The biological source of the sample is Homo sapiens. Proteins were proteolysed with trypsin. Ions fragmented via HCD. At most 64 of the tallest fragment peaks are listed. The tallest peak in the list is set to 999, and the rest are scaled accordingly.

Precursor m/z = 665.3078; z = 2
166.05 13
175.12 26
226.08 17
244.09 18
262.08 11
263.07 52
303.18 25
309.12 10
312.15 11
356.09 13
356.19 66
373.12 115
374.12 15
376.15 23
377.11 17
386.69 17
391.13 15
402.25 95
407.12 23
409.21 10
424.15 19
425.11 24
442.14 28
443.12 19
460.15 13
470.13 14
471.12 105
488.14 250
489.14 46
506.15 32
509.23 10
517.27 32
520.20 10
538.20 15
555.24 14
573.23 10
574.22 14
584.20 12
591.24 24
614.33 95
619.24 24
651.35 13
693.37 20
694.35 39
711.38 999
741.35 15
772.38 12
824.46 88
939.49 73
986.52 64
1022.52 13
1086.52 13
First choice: ENM(+15.99)DLPPDVQR
Confidence in the match: confident, 99%
Share of listed intensity explained: 80%
Backbone bonds with an ion: 9 of 10
Source protein: CMP-N-acetylneuraminate-beta-galactosamide-alpha-2,3-sialyltransferase 2 (ST3GAL2, Q16842)
Position in protein: 100-110
Taxon: Homo sapiens
Explained peaks:
ion	m/z
y1	175.12
b2-H2O	226.08
b2	244.09
internal-NM(+15.99)	262.08
internal-M(+15.99)D	263.07
y2	303.18
internal-PDV	312.15
y6^2	356.19
b3-H2O	373.12
internal-M(+15.99)DL	376.15
internal-NM(+15.99)D	377.11
b3	391.13
y3	402.25
internal-PPDV	409.21
b4-H2O	488.14
b4	506.15
y4	517.27
a5	591.24
y5	614.33
b5	619.24
y6-H2O	693.37
y6-NH3	694.35
y6	711.38
y7	824.46
y8	939.49
y9-CH4SO	1022.52
y9	1086.52